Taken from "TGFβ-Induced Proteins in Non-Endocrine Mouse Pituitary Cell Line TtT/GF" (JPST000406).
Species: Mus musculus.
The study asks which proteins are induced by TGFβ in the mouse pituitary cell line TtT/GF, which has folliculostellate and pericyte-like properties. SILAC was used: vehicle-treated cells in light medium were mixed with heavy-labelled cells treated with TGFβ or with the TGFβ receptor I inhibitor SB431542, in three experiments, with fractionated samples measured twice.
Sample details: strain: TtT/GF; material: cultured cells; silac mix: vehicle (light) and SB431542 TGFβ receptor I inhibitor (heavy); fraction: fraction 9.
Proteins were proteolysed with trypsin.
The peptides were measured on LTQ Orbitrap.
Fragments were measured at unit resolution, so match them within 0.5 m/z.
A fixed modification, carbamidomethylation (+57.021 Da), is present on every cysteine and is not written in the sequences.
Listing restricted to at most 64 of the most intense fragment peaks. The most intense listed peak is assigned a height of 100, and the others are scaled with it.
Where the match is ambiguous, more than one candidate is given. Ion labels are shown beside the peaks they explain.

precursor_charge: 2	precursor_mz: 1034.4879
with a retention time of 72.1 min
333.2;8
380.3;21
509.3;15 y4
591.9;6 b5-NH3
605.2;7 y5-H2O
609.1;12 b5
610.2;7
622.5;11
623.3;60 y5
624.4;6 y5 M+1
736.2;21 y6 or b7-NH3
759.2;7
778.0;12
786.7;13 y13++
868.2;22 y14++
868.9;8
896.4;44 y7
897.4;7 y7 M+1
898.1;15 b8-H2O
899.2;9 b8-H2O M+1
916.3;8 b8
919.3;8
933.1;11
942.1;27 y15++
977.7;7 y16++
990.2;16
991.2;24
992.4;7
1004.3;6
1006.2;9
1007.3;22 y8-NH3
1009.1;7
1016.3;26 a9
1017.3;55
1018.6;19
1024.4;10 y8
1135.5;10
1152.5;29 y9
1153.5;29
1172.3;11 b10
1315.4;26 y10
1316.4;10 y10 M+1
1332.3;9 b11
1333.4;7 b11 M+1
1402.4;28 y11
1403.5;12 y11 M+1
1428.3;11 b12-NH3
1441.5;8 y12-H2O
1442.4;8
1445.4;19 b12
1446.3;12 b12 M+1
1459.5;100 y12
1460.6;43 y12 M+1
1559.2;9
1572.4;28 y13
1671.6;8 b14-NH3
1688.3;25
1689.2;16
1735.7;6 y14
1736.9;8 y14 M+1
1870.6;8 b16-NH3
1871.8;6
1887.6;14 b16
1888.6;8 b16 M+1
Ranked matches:
* NAFYIGSYQQCINEAQR(+6.02), confident
Modified residues: a heavy SILAC label on R17; Chemical formula: C83[13C]6H132N26O29S; Calculated mass: 2066.9576 Da; Error: +1.8 ppm; Matched intensity: 69%; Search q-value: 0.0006; Protein: Coatomer subunit epsilon (Cope, O89079); Species: Mus musculus; Measured neutral mass: 2066.961 Da; Order not fixed by the main ion series: E14-Q16